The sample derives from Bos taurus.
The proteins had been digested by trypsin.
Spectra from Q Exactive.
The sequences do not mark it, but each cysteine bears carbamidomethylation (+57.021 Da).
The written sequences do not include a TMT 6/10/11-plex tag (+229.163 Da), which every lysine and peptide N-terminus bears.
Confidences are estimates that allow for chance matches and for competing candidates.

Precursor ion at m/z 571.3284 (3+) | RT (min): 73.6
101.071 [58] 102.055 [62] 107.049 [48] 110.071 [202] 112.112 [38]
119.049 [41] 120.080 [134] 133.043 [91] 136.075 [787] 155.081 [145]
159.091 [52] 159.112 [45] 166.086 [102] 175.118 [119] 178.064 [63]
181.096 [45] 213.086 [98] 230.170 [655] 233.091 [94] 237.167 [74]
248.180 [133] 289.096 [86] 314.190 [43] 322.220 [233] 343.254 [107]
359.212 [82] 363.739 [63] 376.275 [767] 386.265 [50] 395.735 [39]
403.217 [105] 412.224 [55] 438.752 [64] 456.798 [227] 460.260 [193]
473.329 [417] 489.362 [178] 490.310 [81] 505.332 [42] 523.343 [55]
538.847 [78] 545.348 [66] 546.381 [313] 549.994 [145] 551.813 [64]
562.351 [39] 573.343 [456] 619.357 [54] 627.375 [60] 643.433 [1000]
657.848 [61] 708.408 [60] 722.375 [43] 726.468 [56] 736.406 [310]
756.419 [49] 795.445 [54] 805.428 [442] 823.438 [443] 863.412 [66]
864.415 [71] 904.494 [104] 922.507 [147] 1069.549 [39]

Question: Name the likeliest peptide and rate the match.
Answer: ETLYSVM(+15.99)PGLK
Confidence: 99%
Alternative assignments: none close

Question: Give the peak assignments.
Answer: imm. E 102.06, imm. Y 136.08, PG internal 155.08, intact tag 230.17, y4++ 322.22, b1 359.21, y5-CH4SO++ 363.74, y1 376.28, y5++ 395.74, b2 460.26, y2 489.36, a3 545.35, y3 546.38, parent-CH4SO+++ 549.99, b3 573.34, y4 643.43, a4 708.41, y5-CH4SO 726.47, b4 736.41, a5 795.45, b5-H2O 805.43, b5 823.44, b6-H2O 904.49, b6 922.51, b7 1069.55

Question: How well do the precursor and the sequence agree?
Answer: Using the theoretical m/z of 571.3283, one obtains an error of +0.1 ppm.

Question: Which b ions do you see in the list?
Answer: b1, b2, b3, b4, b5, b6 and b7.

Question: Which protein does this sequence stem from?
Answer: Inter-alpha-trypsin inhibitor heavy chain H4 (ITIH4, Q3T052), residues 802 to 812.